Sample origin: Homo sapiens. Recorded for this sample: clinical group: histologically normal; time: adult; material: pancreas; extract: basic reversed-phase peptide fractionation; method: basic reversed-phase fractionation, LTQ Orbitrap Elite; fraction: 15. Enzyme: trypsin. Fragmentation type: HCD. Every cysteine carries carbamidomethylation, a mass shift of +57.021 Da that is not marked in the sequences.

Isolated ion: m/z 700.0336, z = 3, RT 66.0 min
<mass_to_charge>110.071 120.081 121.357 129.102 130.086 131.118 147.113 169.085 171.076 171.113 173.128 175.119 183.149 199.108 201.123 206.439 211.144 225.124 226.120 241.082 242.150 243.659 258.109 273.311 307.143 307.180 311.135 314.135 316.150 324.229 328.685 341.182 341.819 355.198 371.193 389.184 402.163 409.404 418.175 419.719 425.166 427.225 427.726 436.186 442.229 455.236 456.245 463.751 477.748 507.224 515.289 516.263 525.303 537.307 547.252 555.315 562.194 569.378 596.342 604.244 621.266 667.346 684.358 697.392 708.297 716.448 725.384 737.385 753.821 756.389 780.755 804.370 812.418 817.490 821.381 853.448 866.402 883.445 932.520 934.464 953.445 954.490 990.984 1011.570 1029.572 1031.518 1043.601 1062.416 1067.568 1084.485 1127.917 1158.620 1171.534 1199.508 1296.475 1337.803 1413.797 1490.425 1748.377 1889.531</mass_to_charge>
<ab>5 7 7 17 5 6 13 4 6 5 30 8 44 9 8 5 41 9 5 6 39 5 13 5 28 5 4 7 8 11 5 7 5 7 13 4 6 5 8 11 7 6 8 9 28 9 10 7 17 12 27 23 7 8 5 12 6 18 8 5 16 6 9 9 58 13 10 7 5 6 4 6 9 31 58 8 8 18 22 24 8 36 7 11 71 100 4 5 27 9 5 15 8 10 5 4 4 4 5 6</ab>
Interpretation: TPDKLQ(+0.98)QAALPLLSNAECK, probability 90%; else TPDKLQQ(+0.98)AALPLLSNAECK, probability 5%
The site of the modification is ambiguous.
Formula: C90H152N24O31S | Monoisotopic mass: 2097.0776 Da | Precursor mass error: +0.6 ppm | Intensity explained: 56% | Bond coverage: 17 of 18
Fragment assignments, taking the likeliest candidate: y(1)-H2O = 129.102, y(1)-NH3 = 130.086, y(1) = 147.113, a(2) = 171.113, int(LS-CO) = 173.128, int(LP-CO) = 183.149, b(2) = 199.108, int(LS) = 201.123, int(LP) = 211.144, int(Q(+0.98)Q) = 258.109, y(2) = 307.143, y(5)++ = 311.135, b(3) = 314.135, int(LPL) = 324.229, int(PDK) = 341.182, int(LQ(+0.98)Q) = 371.193, int(SNAE) = 402.163, y(3)-H2O = 418.175, y(3) = 436.186, b(4) = 442.229, b(9)++ = 477.748, y(4) = 507.224, y(9)++ = 516.263, int(PLLSN) = 525.303, b(5)-H2O = 537.307, b(5) = 555.315, int(PLLSNA) = 596.342, y(5)-NH3 = 604.244, y(5) = 621.266, b(6) = 684.358, y(6) = 708.297, b(7) = 812.418, y(7) = 821.381, b(8) = 883.445, y(8) = 934.464, b(9) = 954.490, y(9) = 1031.518, b(10) = 1067.568